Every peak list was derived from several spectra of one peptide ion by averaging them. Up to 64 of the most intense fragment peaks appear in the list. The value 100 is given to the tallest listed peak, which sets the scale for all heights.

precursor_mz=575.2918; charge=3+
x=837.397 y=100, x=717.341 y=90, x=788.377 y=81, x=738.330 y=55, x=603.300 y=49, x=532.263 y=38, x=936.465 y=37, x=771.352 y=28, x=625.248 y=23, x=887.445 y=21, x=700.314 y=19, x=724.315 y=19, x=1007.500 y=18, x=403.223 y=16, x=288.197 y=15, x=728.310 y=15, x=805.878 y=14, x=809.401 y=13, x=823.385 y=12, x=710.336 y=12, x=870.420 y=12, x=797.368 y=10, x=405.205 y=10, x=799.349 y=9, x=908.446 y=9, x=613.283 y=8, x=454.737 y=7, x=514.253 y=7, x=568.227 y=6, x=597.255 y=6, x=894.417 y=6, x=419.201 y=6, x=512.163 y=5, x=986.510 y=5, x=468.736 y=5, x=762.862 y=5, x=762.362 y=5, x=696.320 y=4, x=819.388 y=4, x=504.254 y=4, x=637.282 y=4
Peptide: LSDDHGLVVANAEDLR 0.99
PTMs: none | Elemental formula: C72H118N22O27 | Calculated mass: 1722.8537 Da | Residues the ladder does not order: D3-H5, L15-R16
Identified fragments:
x=837.397 y=100 b8, x=717.341 y=90 y6, x=788.377 y=81 y7, x=738.330 y=55 b7, x=603.300 y=49 y5, x=532.263 y=38 y4, x=936.465 y=37 b9, x=771.352 y=28 y7-17, x=625.248 y=23 b6, x=887.445 y=21 y8, x=700.314 y=19 y6-17, x=724.315 y=19 ?, x=1007.500 y=18 b10, x=403.223 y=16 y3, x=288.197 y=15 y2, x=728.310 y=15 ?, x=805.878 y=14 y15^2, x=809.401 y=13 a8, x=823.385 y=12 ?, x=710.336 y=12 a7, x=870.420 y=12 y8-17, x=797.368 y=10 y15-17^2, x=405.205 y=10 ?, x=799.349 y=9 ?, x=908.446 y=9 ?, x=613.283 y=8 ?, x=454.737 y=7 ?, x=514.253 y=7 y4-18, x=568.227 y=6 b5, x=597.255 y=6 a6, x=894.417 y=6 ?, x=419.201 y=6 b8^2, x=512.163 y=5 ?, x=986.510 y=5 y9, x=468.736 y=5 b9^2, x=762.862 y=5 y14^2+i, x=762.362 y=5 y14^2, x=696.320 y=4 ?, x=819.388 y=4 b8-18, x=504.254 y=4 b10^2, x=637.282 y=4 ?

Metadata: The sample under study is from Zea mays. Fragmentation: CID.